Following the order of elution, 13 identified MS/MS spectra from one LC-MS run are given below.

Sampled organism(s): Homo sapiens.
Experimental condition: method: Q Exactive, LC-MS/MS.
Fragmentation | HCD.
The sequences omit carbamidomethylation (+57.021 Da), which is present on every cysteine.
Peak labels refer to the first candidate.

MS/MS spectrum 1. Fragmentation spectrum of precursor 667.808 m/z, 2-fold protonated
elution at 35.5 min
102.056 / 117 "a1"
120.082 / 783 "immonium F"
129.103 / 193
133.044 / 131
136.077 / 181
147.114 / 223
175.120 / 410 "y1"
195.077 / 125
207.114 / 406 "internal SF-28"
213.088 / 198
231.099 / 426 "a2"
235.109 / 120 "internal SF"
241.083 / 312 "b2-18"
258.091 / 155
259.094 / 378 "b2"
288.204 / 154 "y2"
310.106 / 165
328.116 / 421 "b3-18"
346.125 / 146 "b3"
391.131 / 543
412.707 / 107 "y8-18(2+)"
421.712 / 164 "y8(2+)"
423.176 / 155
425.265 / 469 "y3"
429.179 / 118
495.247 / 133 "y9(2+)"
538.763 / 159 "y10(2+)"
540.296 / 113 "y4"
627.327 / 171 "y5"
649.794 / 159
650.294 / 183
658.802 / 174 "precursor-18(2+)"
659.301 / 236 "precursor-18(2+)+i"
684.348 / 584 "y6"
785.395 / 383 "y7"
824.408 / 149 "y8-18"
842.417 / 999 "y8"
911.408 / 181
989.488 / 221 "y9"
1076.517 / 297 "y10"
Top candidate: EESFGTGSDHIR
Conf.: almost certain, 98%
Other candidates: -
PTMs: none | Calculated monoisotopic mass: 1333.5899 Da | Explained intensity: 75% | Residues the ladder does not order: none

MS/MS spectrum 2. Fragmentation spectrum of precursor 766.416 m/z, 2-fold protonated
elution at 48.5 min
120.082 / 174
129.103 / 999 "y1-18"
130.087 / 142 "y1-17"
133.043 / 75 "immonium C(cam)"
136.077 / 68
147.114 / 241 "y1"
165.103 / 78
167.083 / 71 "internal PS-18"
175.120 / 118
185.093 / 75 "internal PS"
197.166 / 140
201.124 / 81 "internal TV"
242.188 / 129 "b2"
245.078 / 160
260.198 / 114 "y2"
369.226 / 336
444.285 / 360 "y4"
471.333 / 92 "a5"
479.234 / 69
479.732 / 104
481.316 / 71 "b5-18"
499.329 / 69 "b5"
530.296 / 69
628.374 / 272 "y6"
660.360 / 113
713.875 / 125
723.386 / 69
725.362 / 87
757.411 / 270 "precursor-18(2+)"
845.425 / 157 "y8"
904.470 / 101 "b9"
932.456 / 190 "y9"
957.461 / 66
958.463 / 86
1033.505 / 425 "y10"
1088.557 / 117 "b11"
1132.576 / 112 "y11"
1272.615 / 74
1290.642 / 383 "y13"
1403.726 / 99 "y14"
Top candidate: KIGTVTSGCPSPSLK
Conf.: almost certain, 99%
Other candidates: -
PTMs: only the fixed ones | Calculated monoisotopic mass: 1530.8076 Da | Explained intensity: 71% | Residues the ladder does not order: G3-T4, G8-C9, P10-S11, P12-S13

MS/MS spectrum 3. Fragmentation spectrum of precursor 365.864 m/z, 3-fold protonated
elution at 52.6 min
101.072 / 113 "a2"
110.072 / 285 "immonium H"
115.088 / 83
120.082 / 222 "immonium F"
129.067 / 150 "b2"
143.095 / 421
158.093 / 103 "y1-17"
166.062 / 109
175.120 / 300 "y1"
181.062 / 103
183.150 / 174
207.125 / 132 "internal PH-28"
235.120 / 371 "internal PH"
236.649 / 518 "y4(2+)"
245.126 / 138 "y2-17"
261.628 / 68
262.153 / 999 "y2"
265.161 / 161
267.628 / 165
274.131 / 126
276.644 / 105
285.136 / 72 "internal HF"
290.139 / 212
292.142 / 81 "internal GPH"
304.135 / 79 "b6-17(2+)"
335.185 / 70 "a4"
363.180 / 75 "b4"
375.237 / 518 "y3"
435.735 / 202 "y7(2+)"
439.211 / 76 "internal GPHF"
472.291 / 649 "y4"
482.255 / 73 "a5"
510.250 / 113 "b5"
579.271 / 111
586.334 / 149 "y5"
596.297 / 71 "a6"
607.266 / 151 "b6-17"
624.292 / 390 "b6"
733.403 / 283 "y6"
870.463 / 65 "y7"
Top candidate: AGPHFNPLSR
Conf.: almost certain, 99%
Other candidates: -
PTMs: none | Calculated monoisotopic mass: 1094.5621 Da | Explained intensity: 78% | Residues the ladder does not order: A1-G2

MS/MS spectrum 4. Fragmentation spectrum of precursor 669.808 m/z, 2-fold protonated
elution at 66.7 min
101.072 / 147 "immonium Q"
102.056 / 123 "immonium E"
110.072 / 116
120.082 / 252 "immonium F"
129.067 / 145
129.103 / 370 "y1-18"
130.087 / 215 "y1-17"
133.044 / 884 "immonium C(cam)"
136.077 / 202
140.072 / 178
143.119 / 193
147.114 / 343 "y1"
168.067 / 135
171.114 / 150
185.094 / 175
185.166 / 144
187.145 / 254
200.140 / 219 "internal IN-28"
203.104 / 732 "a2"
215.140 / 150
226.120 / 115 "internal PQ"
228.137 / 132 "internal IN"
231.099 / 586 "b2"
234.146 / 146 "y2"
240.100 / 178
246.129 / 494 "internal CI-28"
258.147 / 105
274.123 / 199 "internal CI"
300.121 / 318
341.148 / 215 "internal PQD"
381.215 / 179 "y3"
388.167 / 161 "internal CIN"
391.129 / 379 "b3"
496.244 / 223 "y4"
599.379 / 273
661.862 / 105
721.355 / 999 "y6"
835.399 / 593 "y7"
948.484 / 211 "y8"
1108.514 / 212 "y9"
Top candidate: TECINPQDFSK
Conf.: almost certain, 99%
Other candidates: -
PTMs: only the fixed ones | Calculated monoisotopic mass: 1337.5922 Da | Explained intensity: 74% | Residues the ladder does not order: T1-E2, P6-Q7

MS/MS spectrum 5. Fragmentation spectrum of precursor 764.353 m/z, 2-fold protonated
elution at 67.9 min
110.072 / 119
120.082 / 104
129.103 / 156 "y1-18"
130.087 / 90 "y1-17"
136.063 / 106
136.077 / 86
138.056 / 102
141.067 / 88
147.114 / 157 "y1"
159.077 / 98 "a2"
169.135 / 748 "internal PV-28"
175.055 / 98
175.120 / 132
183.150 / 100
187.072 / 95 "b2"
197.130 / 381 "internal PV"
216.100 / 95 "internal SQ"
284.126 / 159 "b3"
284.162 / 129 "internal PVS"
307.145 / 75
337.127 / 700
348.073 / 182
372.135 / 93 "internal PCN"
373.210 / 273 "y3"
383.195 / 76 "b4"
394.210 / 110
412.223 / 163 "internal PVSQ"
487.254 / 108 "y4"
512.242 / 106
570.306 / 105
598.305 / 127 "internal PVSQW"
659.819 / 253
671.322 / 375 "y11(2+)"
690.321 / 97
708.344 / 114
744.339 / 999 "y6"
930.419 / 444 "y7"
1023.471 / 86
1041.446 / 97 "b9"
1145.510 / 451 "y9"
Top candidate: GEPVSQWPCNPEK
Conf.: almost certain, 99%
Other candidates: -
PTMs: only the fixed ones | Calculated monoisotopic mass: 1526.6824 Da | Explained intensity: 66% | Residues the ladder does not order: G1-E2, S5-Q6, P8-C9, P11-E12

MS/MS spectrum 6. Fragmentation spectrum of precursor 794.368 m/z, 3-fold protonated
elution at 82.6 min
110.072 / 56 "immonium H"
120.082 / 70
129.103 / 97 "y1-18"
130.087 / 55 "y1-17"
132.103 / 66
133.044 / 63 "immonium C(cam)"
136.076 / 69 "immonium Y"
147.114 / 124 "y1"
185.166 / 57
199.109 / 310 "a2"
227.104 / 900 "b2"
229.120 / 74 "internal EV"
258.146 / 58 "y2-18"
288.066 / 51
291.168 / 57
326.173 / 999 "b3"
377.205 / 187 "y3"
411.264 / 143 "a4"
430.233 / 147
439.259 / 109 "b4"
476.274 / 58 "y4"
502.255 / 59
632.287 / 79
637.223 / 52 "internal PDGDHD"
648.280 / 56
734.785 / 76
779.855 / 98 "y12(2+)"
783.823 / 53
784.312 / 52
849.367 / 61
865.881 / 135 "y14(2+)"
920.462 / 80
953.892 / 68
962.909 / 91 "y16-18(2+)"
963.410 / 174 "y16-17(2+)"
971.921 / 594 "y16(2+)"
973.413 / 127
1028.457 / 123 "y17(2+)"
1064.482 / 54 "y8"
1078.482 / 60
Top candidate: PEVIPDGDHDLEHCQYVTEK
Conf.: highly likely, 90%
Other candidates: -
PTMs: only the fixed ones | Calculated monoisotopic mass: 2380.0641 Da | Explained intensity: 79% | Residues the ladder does not order: P1-E2, P5-D6, G7-D8, H9-E12, H13-Y16, T18-E19

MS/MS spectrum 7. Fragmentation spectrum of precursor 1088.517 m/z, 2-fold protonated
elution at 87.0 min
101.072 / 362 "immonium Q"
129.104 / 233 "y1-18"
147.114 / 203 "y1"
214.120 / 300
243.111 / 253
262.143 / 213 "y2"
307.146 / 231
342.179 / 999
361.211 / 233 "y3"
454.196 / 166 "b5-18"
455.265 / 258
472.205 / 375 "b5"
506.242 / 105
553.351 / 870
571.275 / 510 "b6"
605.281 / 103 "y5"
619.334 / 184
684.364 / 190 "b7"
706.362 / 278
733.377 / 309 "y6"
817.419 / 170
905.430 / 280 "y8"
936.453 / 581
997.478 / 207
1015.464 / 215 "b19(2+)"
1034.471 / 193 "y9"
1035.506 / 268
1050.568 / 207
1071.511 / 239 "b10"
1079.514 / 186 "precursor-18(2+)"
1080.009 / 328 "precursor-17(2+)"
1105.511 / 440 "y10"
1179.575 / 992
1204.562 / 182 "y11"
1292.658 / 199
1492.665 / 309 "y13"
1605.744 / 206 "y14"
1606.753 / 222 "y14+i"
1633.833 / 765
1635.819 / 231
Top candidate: PSTGEVICQVAEGDKEDVDK
Conf.: almost certain, 99%
Other candidates: -
PTMs: only the fixed ones | Calculated monoisotopic mass: 2175.0001 Da | Explained intensity: 45% | Residues the ladder does not order: P1-E5, C8-Q9, G13-D14, E16-D17

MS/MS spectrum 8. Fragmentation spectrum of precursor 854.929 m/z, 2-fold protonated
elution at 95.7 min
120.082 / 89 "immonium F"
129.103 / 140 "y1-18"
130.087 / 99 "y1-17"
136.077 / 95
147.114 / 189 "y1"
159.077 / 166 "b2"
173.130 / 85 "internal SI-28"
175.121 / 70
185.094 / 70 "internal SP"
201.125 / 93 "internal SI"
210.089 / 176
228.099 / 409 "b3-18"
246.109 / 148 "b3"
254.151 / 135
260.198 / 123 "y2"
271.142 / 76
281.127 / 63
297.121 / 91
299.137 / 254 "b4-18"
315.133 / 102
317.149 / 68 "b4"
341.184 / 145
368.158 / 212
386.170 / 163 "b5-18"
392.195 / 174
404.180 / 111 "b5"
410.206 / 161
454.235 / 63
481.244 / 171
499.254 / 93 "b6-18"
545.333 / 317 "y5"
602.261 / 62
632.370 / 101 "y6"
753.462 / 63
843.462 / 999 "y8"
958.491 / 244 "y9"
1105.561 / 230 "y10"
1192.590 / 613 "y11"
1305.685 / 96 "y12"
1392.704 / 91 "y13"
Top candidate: ASSASISFDPNSPSTLK
Conf.: almost certain, 99%
Other candidates: -
PTMs: none | Calculated monoisotopic mass: 1707.8315 Da | Explained intensity: 73% | Residues the ladder does not order: A1-S2, P10-N11, P13-T15

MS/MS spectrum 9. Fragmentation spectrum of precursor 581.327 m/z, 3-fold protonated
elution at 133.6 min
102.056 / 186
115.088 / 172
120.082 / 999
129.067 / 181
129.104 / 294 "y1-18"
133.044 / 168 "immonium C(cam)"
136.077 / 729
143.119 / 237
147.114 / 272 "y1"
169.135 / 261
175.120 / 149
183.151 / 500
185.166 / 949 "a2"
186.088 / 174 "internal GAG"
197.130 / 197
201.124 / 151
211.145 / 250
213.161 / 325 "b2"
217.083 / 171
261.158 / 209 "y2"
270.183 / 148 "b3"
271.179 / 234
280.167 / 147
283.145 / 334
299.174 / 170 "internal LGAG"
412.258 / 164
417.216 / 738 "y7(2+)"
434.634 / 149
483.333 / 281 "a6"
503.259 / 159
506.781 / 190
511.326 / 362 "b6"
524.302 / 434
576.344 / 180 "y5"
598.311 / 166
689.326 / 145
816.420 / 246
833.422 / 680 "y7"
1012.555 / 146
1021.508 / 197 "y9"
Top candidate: VLGAGLPISTPCTTINK
Conf.: almost certain, 99%
Other candidates: -
PTMs: only the fixed ones | Calculated monoisotopic mass: 1740.9444 Da | Explained intensity: 43% | Residues the ladder does not order: V1-L2, A4-L6, P7-I8, S9-T10, P11-C12, T13-I15

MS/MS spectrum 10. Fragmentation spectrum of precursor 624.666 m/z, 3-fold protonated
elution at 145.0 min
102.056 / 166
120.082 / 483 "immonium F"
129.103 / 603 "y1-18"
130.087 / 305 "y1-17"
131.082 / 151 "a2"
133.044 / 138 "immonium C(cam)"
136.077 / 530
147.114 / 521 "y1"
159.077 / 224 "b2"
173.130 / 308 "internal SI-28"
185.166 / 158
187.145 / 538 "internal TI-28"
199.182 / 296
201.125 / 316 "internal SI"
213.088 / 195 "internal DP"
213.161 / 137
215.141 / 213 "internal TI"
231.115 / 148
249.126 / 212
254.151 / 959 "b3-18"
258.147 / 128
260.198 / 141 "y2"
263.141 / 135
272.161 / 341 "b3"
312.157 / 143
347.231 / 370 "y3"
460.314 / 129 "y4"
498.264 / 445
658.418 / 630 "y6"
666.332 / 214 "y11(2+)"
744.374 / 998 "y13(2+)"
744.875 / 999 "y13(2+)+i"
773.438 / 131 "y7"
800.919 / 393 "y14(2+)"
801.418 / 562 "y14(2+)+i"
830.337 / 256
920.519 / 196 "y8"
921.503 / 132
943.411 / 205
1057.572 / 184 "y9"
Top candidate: ASIIGVNCHFDPTISLK
Conf.: almost certain, 99%
Other candidates: -
PTMs: only the fixed ones | Calculated monoisotopic mass: 1870.9611 Da | Explained intensity: 77% | Residues the ladder does not order: A1-S2, G5-V6, N7-C8, P12-T13

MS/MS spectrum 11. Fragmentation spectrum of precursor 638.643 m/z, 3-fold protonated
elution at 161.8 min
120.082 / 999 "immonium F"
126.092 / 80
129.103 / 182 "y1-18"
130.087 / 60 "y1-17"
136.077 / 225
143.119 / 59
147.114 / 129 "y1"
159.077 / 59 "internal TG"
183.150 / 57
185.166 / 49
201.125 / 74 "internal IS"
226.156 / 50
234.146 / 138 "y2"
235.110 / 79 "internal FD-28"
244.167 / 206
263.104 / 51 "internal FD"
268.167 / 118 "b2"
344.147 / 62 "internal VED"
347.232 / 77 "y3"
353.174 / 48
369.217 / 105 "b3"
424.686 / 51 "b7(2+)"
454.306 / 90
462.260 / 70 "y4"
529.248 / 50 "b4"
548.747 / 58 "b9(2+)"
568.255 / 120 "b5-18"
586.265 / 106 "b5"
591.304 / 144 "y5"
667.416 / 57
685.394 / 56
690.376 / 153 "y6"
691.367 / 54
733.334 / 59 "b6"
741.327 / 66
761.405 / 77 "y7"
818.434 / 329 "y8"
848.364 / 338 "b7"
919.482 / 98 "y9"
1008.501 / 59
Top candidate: (ac)-PKTCGFDFTGAVEDISK
Conf.: almost certain, 99%
Other candidates: -
PTMs: acetylation on the N-terminus | Calculated monoisotopic mass: 1912.8877 Da | Explained intensity: 77% | Residues the ladder does not order: P1-K2

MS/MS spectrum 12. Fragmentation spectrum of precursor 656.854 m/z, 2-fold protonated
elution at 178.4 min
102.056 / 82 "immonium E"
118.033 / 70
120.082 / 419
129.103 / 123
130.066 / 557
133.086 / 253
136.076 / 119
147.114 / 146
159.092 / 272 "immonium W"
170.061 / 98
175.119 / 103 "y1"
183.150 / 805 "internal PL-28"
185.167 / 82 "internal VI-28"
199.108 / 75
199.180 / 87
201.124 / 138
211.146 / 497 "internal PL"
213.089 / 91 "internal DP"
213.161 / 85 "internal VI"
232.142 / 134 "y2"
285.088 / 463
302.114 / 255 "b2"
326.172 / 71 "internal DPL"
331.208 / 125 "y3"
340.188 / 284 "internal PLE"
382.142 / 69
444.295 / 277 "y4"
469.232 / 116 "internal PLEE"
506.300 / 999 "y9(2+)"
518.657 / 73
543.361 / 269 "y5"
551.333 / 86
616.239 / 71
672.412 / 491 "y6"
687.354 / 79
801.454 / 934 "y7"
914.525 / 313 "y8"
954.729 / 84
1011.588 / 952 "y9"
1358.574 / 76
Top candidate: WDPLEEVIVGR
Conf.: almost certain, 99%
Other candidates: -
PTMs: none | Calculated monoisotopic mass: 1311.6823 Da | Explained intensity: 70% | Residues the ladder does not order: W1-D2

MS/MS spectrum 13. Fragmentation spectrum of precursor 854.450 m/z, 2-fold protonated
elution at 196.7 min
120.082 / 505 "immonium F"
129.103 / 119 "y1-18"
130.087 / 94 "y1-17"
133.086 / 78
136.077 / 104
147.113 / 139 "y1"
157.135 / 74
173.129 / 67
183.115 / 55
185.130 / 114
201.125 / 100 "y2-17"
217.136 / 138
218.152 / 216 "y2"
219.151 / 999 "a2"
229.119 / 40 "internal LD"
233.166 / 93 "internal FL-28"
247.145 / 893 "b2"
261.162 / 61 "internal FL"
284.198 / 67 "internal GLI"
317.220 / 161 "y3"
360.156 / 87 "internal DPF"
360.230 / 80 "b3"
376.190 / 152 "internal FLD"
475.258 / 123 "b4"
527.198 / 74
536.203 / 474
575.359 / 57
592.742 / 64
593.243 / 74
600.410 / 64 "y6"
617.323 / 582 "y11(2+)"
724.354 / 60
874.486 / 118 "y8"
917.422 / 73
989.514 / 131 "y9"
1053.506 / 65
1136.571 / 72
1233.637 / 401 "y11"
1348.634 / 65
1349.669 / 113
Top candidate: VFLDPFDNCGLIVAK
Conf.: almost certain, 99%
Other candidates: -
PTMs: only the fixed ones | Calculated monoisotopic mass: 1706.8702 Da | Explained intensity: 74% | Residues the ladder does not order: V1-F2, P5-F6, N8-C9, G10-I12